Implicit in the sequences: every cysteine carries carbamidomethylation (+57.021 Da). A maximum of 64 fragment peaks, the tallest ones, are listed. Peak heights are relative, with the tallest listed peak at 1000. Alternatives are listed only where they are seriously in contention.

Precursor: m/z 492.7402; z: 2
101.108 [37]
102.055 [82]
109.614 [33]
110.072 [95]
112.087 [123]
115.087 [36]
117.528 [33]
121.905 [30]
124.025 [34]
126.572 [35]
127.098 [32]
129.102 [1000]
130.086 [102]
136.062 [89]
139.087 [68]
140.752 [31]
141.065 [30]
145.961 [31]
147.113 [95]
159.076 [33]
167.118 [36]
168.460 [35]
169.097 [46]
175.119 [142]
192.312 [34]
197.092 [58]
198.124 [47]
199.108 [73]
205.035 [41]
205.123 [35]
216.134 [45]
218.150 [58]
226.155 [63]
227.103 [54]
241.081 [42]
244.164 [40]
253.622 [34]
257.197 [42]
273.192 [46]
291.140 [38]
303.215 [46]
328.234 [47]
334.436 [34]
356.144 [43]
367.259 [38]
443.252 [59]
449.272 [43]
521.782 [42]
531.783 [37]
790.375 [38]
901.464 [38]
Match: no confident match
Observed mass: 983.466 Da

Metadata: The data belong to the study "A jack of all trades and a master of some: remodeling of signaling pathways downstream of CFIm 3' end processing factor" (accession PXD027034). The sample derives from Homo sapiens. The sample: material: cultured cells (cell line). The instrument used was Q Exactive HF.